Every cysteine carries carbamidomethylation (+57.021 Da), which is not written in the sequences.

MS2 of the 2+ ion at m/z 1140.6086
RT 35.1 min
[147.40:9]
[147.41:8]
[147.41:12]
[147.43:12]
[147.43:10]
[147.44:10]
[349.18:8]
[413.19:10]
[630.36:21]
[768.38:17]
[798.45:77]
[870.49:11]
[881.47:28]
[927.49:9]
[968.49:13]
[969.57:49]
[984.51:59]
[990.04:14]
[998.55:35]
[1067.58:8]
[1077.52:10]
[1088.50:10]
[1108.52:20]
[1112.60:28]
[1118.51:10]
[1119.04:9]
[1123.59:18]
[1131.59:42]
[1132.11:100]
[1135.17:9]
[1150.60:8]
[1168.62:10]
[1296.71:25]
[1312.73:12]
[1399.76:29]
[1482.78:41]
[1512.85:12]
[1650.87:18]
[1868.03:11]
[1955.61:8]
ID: FHQNQLLSSLKGEPAPALSSR, 99%
Calculated monoisotopic mass: 2279.2022 Da; Intensity explained: 74%; Bonds covered: 11 of 20; Precursor neutral mass: 2279.203 Da
Ion assignments: 349.18 [y3+], 413.19 [b3+], 630.36 [y6+], 768.38 [b6+], 798.45 [y8+], 881.47 [b7+], 927.49 [y9+], 968.49 [b8+], 984.51 [y10+], 990.04 [y19-NH3++], 998.55 [y19++], 1112.60 [y11+], 1131.59 [p-H2O++], 1132.11 [p-NH3++], 1150.60 [b10-H2O+], 1168.62 [b10+], 1296.71 [b11+], 1312.73 [y13+], 1399.76 [y14+], 1482.78 [b13+], 1512.85 [y15+], 1650.87 [b15+], 1868.03 [y18+]

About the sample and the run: Sample details: run type: standard. Tandem mass spectra were obtained by HCD. Material: synthetic peptides.